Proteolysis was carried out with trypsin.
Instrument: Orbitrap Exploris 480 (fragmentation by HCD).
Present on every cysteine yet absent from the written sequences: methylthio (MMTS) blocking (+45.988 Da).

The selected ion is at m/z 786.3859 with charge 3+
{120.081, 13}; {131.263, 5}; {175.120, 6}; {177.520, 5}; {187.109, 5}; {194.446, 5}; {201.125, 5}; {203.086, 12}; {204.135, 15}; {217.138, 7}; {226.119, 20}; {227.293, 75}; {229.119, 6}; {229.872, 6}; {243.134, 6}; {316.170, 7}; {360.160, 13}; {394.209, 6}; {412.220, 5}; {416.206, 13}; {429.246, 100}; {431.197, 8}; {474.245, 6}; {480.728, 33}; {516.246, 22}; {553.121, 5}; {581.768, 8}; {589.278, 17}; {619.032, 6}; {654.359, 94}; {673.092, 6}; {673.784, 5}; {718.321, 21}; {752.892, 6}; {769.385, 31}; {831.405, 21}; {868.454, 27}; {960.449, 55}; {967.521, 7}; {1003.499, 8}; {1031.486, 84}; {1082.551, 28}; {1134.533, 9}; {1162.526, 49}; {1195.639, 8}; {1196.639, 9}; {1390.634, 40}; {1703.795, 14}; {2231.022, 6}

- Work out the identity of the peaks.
  204.135 → y2
429.246 → y4
654.359 → y6
769.385 → y7
868.454 → y8
967.521 → y9
1082.551 → y10
1195.639 → y11
474.245 → b4
589.278 → b5
718.321 → b6
831.405 → b7
416.206 → b7++
960.449 → b8
480.728 → b8++
1031.486 → b9
516.246 → b9++
1162.526 → b10
581.768 → b10++
1390.634 → b12
1703.795 → b15
187.109 → y2-NH3
412.220 → y4-NH3
229.119 → b4-NH3++
1134.533 → a10
203.086 → int. AM
226.119 → int. PQ
243.134 → int. EL
316.170 → int. AML
360.160 → int. MLD
431.197 → int. AMLD
1196.639 → y11 13C

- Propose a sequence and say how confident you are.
  1) RSMVDELEAMLDVVDPQPQGK: 0.99